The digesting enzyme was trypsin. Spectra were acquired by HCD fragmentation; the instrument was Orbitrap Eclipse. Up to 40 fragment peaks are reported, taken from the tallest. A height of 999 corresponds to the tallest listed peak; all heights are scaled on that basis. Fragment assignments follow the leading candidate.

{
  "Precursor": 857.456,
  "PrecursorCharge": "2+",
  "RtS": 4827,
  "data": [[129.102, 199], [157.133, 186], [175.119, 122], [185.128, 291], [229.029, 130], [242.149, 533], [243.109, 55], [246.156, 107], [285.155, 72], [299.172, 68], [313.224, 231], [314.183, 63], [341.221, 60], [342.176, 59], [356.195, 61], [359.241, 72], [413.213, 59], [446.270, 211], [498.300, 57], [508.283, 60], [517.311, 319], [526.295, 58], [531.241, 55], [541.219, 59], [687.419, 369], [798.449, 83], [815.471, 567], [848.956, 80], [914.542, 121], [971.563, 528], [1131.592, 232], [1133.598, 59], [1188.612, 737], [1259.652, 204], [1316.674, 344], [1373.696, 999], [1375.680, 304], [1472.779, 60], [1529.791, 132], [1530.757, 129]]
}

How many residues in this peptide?
Peptide length = 19 residues.

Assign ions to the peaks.
y1 +R (175.119); y2 +A (246.156); y3 +L (359.241); y4 +S (446.270); y5 +A (517.311); y7 +GL (687.419); y8 +Q (815.471); y9 +V (914.542); y10 +G (971.563); y11 +C(cam) (1131.592); y12 +G (1188.612); y13 +A (1259.652); y14 +G (1316.674); y15 +G (1373.696); y16 +V (1472.779); y17 +G (1529.791); b2 +AL (185.128); b3 +G (242.149); b4 +V (341.221); b7 +GGA (526.295); y8-NH3 (798.449); b7-H2O (508.283); a2 (157.133); a4 (313.224); a7 (498.300); int(GGAG) (243.109); int(GVQ) (285.155); int(QGL) (299.172); int(GVQG) (342.176)

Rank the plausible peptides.
ALGVGGAGC(cam)GVQGLASLAR
ID confidence: near certain, 99%
Competing matches: -

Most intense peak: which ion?
That's y15 at m/z 1373.696, in other words the last 15 residues (GGAGCGVQGLASLAR), charge 1+.